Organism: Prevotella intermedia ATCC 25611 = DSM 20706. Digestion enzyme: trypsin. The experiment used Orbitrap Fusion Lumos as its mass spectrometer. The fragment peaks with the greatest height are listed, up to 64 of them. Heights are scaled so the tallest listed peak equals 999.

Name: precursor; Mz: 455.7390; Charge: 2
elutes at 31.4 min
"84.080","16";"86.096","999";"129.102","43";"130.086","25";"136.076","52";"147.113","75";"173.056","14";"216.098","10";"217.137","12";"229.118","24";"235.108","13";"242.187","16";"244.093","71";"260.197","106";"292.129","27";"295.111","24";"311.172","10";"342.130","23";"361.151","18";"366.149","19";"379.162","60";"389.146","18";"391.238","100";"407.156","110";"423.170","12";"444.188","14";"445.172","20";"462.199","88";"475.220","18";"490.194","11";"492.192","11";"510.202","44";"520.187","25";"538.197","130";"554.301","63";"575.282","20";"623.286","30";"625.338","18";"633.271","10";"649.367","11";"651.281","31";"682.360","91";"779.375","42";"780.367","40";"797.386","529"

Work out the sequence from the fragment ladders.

The precursor ion (m/z 455.7390, charge 2+) has a neutral mass of 909.463 Da.

y series, C-terminal residue first, counted from water plus a proton (19.018):
y1 147.113: +128.095 = K
y2 260.197: +113.084 = L/I
y3 391.238: +131.041 = M
y4 554.301: +163.063 = Y
y5 625.338: +71.037 = A
y6 682.360: +57.022 = G
y7 797.386: +115.026 = tentatively D
Remainder from the last y ion to MH+: 113.08 = L/I

With a proton (1.007) as the starting point, the b ladder from the N-terminus reads:
b2 229.118: +228.111 = a gap consistent with D + L/I, or E + V, or M + P
b? 651.281: +422.163 = a gap (residues unknown)
The gap from the last b ion to the whole peptide (MH+, less water) is 241.18, which corresponds to a gap consistent with K + L/I

Putting the steps together: L(115.026 Da)GAYMLK. This is not a full sequence. Mass does not tell L from I, so L stands for either.

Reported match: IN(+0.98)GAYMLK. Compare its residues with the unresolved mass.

- N(+0.98): calculated 115.027, observed 115.026
Calculated mass 909.463 Da; observed 909.463 Da.

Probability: 0.99
Peak assignments:
86.096,immonium L/I
797.386,y7
407.156,N(+0.98)GAY internal
260.197,y2
391.238,y3
682.360,y6
147.113,y1
244.093,N(+0.98)GA internal
554.301,y4
136.076,immonium Y
129.102,y1-18
780.367,y7-17
651.281,b6
623.286,a6
292.129,GAY internal
130.086,y1-17
229.118,b2
295.111,YM internal
366.149,AYM internal
625.338,y5
242.187,y2-18
84.080,immonium K-17
173.056,N(+0.98)G internal
235.108,AY internal
423.170,GAYM internal
633.271,b6-18